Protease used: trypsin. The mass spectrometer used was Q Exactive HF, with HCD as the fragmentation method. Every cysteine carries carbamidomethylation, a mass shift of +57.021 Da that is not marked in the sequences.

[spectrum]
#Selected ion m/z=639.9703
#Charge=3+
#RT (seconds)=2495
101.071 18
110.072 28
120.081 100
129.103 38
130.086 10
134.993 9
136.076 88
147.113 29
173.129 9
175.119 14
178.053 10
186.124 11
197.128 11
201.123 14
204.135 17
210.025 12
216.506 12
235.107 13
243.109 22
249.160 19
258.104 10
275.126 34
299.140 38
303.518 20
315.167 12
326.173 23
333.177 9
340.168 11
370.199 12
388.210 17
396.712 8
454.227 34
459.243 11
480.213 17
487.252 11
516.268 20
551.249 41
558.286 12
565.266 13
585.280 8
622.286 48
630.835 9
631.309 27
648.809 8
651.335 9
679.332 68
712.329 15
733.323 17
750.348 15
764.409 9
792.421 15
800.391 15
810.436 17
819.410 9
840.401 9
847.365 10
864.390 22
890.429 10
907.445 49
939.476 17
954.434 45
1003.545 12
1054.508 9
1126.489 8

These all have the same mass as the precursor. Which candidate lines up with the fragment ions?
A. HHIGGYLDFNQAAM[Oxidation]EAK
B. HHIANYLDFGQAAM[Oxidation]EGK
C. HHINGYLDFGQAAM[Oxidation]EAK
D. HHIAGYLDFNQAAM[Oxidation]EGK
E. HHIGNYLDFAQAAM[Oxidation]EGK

(D)

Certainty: 0.99
Labelled peaks: 101.07: imm(Q), 110.07: imm(H), 120.08: imm(F), 129.10: y1-H2O, 130.09: y1-NH3, 136.08: imm(Y), 147.11: y1, 186.12: y2-H2O, 204.14: y2, 243.11: internal NQ, 275.13: b2, 315.17: y3-H2O, 333.18: y3, 340.17: b6 2+, 370.20: b3-H2O, 388.21: b3, 396.71: b7 2+, 454.23: b8 2+, 459.24: b4, 480.21: y4, 487.25: y5-CH4SO, 516.27: b5, 551.25: y5, 558.29: y6-CH4SO, 622.29: y6, 648.81: b11 2+, 651.34: a6, 679.33: b6, 733.32: y7-NH3, 750.35: y7, 792.42: b7, 800.39: y8-CH4SO, 847.37: y8-NH3, 864.39: y8, 907.45: b8, 1054.51: b9, 1126.49: y10